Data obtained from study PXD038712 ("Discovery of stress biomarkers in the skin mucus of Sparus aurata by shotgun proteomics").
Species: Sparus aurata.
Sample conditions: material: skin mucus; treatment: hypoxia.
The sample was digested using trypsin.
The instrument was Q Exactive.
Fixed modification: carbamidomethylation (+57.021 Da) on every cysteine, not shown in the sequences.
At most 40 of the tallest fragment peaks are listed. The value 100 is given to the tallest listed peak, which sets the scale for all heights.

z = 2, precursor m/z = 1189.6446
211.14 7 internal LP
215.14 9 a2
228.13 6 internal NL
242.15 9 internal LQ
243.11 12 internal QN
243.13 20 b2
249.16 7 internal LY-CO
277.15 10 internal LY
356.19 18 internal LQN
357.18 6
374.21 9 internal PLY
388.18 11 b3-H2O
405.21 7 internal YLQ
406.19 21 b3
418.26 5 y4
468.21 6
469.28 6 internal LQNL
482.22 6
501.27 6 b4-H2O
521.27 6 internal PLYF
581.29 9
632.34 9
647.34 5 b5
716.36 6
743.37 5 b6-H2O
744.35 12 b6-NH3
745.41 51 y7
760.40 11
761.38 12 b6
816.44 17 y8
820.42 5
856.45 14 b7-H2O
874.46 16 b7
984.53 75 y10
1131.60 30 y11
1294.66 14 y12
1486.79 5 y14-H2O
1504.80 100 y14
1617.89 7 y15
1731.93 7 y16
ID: ELYLQNLPLYFPAAPTEATVK
Estimated probability: 90%
Competing matches: none close
Elemental formula: C113H172N24O32
Precursor mass error: +7.4 ppm
Explained intensity: 90%
Bonds covered: 11 of 20
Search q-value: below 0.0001
Protein: Mono-ADP ribosylhydrolase 1 (MACROD1, A0A671X1P6)
Position in protein: 347-367
Taxon: Sparus aurata
Order not shown by the fragments: E1-L2, L4-Q5, P8-L9, P12-A13, P15-E17, A18-K21